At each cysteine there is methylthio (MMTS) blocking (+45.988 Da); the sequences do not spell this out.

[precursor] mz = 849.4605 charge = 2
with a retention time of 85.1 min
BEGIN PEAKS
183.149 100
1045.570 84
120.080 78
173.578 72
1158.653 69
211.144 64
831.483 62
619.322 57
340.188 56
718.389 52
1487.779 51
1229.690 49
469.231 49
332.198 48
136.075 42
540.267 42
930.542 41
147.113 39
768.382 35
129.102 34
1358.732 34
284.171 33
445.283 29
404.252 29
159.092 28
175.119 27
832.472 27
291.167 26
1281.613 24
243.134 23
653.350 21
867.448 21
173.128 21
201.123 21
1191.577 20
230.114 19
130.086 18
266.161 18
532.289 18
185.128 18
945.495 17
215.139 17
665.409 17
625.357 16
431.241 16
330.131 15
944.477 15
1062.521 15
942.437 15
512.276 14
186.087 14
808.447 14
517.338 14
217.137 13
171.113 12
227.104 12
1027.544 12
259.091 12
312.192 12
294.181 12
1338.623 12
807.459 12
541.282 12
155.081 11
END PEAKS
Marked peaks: [(147.11, "y1 +K"), (284.17, "y2 +H"), (431.24, "y3 +F"), (532.29, "y4 +T"), (619.32, "y5 +S"), (718.39, "y6 +V"), (930.54, "y8 +VI"), (1045.57, "y9 +D"), (1158.65, "y10 +L"), (1229.69, "y11 +A"), (1358.73, "y12 +E"), (1487.78, "y13 +E"), (211.14, "b2 +PL"), (340.19, "b3 +E"), (469.23, "b4 +E"), (540.27, "b5 +A"), (653.35, "b6 +L"), (768.38, "b7 +D"), (867.45, "b8 +V"), (129.10, "y1-H2O"), (130.09, "y1-NH3"), (266.16, "y2-H2O"), (183.15, "a2"), (312.19, "a3"), (512.28, "a5"), (625.36, "a6"), (185.13, "internal-AL"), (215.14, "internal-LE-CO"), (243.13, "internal-LE"), (259.09, "internal-EE"), (330.13, "internal-EEA"), (120.08, "Imm-F")]
Assignment: PLEEALDVIVSTFHK - 0.99
PTMs: none
Calculated mass: 1696.9036 Da
Mass error: +1.7 ppm
Backbone bonds with an ion: 13 of 14

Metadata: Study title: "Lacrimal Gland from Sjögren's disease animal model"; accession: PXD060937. Sample: Mus musculus. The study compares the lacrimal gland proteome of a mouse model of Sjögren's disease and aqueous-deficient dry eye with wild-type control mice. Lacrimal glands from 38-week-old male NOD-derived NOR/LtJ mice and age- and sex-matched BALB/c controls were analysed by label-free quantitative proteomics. Lacrimal glands lysed in 8 M urea buffer, sonicated; 200 µg protein digested with trypsin/Lys-C on S-Trap; nanoLC (C18, 120 min gradient) on Orbitrap Fusion, DDA top-20 HCD, label-free quantitation. Sample details: material: lacrimal gland; strain: NOR/LtJ (NOD-derived); health: Sjögren's disease model (dry eye); time: 38 weeks of age; extract: urea lysate, S-Trap tryptic digest. Enzyme used for proteolysis: trypsin. Mass spectrometer: Orbitrap Fusion ETD. Fragmentation method: HCD.